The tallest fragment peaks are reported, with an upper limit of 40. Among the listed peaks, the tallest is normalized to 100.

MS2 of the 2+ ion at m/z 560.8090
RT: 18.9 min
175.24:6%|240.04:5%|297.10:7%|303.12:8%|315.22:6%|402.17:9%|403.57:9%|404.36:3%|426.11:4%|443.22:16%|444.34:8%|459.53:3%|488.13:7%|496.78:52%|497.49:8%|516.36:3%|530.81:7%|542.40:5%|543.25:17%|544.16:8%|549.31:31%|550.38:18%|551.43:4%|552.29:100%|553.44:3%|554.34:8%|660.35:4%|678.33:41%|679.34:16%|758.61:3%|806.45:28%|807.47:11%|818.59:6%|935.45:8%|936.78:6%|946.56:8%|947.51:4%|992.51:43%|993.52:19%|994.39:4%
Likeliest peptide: KGEKEFVQR
Reliability: secure
Molecular formula: C49H81N15O15 | Theoretical neutral mass: 1119.6037 Da | Matched intensity: 60% | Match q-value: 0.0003 | Source protein: Putative glutamine transport system substrate-binding protein (HNR31_003498, A0A7V9Z9S1) | Protein positions: 235-243 | Protein's organism: Thermaerobacillus caldiproteolyticus | Observed mass: 1119.603 Da | Stretches of unproven order: none
What each peak is:
175.24:6% = y1|240.04:5% = ?|297.10:7% = b3-18|303.12:8% = y2|315.22:6% = b3|402.17:9% = y3|403.57:9% = y6(2+)|404.36:3% = ?|426.11:4% = ?|443.22:16% = b4|444.34:8% = ?|459.53:3% = ?|488.13:7% = ?|496.78:52% = y8(2+)|497.49:8% = ?|516.36:3% = ?|530.81:7% = ?|542.40:5% = ?|543.25:17% = ?|544.16:8% = ?|549.31:31% = y4|550.38:18% = ?|551.43:4% = ?|552.29:100% = ?|553.44:3% = ?|554.34:8% = b5-18|660.35:4% = y5-18|678.33:41% = y5|679.34:16% = y5 iso1|758.61:3% = ?|806.45:28% = y6|807.47:11% = y6 iso1|818.59:6% = ?|935.45:8% = y7|936.78:6% = ?|946.56:8% = b8|947.51:4% = b8 iso1|992.51:43% = y8|993.52:19% = y8 iso1|994.39:4% = ?

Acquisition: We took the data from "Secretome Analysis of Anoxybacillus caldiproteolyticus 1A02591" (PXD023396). Source species: Thermaerobacillus caldiproteolyticus. Conditions of this sample: strain: 1A02591; material: culture supernatant (secretome); medium: casein medium (0.3% casein, 0.2% yeast extract, artificial seawater, pH 7.5); time: 12 h growth at 55°C; extract: TCA/acetone precipitated proteins, trypsin digest; genome: JAEILW000000000. The enzyme used for digestion was trypsin. Fragment spectra were generated by CID and measured on LTQ Orbitrap Elite. MS2 resolution: low (0.5 m/z tolerance).